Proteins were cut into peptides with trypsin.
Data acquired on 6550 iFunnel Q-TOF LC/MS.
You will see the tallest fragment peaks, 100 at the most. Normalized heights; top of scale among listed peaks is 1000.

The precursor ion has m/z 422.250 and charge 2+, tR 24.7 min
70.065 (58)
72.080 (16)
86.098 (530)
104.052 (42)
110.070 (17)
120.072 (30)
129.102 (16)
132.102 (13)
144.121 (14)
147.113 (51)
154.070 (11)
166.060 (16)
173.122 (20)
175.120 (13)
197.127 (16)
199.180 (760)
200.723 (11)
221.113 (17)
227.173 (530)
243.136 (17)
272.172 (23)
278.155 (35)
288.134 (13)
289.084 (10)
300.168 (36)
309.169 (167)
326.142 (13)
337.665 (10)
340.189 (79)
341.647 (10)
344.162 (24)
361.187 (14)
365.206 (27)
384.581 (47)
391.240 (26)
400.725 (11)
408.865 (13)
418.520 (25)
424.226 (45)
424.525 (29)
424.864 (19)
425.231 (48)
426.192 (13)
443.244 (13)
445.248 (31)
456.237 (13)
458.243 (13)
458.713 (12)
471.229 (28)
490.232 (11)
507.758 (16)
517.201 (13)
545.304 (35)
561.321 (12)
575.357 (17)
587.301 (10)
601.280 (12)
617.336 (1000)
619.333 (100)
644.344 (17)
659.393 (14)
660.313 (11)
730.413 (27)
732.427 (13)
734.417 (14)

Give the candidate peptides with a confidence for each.
ILPELMK
Estimated probability: 0.85

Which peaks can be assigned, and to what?
* 70.065 = immonium P
* 86.098 = immonium L/I
* 104.052 = immonium M
* 129.102 = y1-H2O
* 147.113 = y1
* 199.180 = a2
* 227.173 = b2
* 243.136 = internal EL
* 278.155 = y2
* 300.168 = y5-H2O^2
* 309.169 = y5^2
* 340.189 = internal LPE
* 391.240 = y3
* 471.229 = internal PELM
* 617.336 = y5
* 730.413 = y6